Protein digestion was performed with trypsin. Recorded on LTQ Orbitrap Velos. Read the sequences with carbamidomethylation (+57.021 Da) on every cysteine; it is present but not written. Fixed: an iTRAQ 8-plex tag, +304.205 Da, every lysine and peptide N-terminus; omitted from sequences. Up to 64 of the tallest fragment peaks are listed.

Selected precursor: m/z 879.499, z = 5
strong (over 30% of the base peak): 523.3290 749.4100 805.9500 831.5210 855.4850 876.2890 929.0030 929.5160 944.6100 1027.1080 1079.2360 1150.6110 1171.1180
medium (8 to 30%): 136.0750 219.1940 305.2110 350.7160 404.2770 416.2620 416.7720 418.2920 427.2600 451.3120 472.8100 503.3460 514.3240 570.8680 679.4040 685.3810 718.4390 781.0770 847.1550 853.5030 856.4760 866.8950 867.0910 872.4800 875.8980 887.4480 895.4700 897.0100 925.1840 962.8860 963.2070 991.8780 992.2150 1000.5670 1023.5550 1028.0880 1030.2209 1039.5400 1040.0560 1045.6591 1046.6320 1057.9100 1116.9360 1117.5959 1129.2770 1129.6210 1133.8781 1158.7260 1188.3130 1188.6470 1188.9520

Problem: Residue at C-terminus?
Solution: R, that is, arginine.

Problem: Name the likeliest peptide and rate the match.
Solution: VVSQLLTLM[Oxidation]DSLKPSSNVM[Oxidation]VIGATNRPNVIESALR [99%]

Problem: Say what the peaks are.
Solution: 685.38 (y12^2+) | 749.41 (y14^2+) | 805.95 (y15^2+) | 855.49 (y16^2+) | 929.00 (y17^2+) | 1171.12 (y22^2+) | 781.08 (y22^3+) | 925.18 (y23^3+) | 962.89 (y24^3+) | 991.88 (y25^3+) | 1030.22 (y26^3+) | 1079.24 (y27^3+) | 1116.94 (y28^3+) | 1150.61 (y29^3+) | 1188.31 (y30^3+) | 404.28 (b1) | 503.35 (b2) | 718.44 (b4) | 831.52 (b5) | 944.61 (b6) | 1045.66 (b7) | 1158.73 (b8) | 1027.11 (b13^2+) | 875.90 (prec-H2O^5+) | 305.21 (intact tag) | 992.22 (y25^3+ iso1) | 1188.65 (y30^3+ iso1)

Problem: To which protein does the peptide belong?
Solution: AAA+ ATPase domain-containing protein (PHATRDRAFT_41850, B7FUQ8), residues 250 to 284.

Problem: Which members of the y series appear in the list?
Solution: y12, y14, y15, y16, y17, y22, y23, y24, y25, y26, y27, y28, y29 and y30.

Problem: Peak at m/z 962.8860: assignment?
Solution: m/z 962.8860 is y24^3+: the last 24 residues (LKPSSNVMVIGATNRPNVIESALR), charge 3+.

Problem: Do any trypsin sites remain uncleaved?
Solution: None.